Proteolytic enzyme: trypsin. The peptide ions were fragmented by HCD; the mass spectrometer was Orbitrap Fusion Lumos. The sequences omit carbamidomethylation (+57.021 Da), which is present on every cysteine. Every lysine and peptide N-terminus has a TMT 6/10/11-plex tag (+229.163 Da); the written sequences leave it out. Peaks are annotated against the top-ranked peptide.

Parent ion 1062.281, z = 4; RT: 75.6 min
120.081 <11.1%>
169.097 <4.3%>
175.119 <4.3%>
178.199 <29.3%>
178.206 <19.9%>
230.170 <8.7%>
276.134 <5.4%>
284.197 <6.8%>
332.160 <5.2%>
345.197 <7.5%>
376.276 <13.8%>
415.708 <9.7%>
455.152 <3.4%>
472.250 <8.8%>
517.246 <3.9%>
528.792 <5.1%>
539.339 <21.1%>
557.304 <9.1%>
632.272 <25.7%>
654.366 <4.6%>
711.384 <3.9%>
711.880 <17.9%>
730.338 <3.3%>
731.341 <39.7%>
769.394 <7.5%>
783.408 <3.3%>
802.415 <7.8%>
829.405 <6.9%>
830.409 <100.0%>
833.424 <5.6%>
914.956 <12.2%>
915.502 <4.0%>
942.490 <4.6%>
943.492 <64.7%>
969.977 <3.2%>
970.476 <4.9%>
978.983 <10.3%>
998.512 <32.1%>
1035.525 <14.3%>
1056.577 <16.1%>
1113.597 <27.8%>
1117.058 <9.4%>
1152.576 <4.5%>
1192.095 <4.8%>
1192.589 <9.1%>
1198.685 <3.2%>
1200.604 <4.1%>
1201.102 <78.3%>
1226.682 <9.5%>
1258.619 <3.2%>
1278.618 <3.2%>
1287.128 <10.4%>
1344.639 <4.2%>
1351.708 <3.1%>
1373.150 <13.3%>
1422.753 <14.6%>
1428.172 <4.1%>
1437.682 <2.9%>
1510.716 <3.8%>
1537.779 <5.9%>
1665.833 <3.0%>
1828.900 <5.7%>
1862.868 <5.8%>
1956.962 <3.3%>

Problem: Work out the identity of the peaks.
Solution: y1 = 376.28, y2 = 539.34, y3 = 654.37, y4 = 783.41, y9 = 1351.71, y10 = 1422.75, y10²⁺ = 711.88, y11 = 1537.78, y11²⁺ = 769.39, y12 = 1665.83, y12²⁺ = 833.42, y13 = 1828.90, y13²⁺ = 914.96, y14 = 1956.96, y14²⁺ = 978.98, y15²⁺ = 1035.53, y16²⁺ = 1117.06, y17²⁺ = 1152.58, y18²⁺ = 1201.10, y19²⁺ = 1258.62, y20²⁺ = 1287.13, y21²⁺ = 1344.64, y22²⁺ = 1373.15, y24²⁺ = 1510.72, b1 = 345.20, b3 = 517.25, b4 = 632.27, b5 = 731.34, b6 = 830.41, b7 = 943.49, b8 = 1056.58, b9 = 1113.60, b10 = 1226.68, y14-H2O²⁺ = 969.98, y14-NH3²⁺ = 970.48, y18-H2O²⁺ = 1192.10, y18-NH3²⁺ = 1192.59, y20-NH3²⁺ = 1278.62, y23-H2O²⁺ = 1428.17, a6 = 802.42, a7 = 915.50, a10 = 1198.69, internal PA = 169.10, internal FQ = 276.13, internal IIG = 284.20, internal PAY = 332.16, immonium F = 120.08, intact tag = 230.17

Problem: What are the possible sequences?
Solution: DGDDVVIIGLFQGDGDPAYLQYQDAANNLREDYK - very high

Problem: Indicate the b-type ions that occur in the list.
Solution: b1, b3, b4, b5, b6, b7, b8, b9 and b10.

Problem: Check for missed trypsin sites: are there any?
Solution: 1 missed: after R30.

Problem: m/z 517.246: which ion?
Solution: m/z 517.246 is assigned as b3, that is, the first 3 residues (DGD), charge 1+.

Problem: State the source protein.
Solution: Protein disulfide-isomerase A4 (Pdia4, P08003), residues 295 to 328.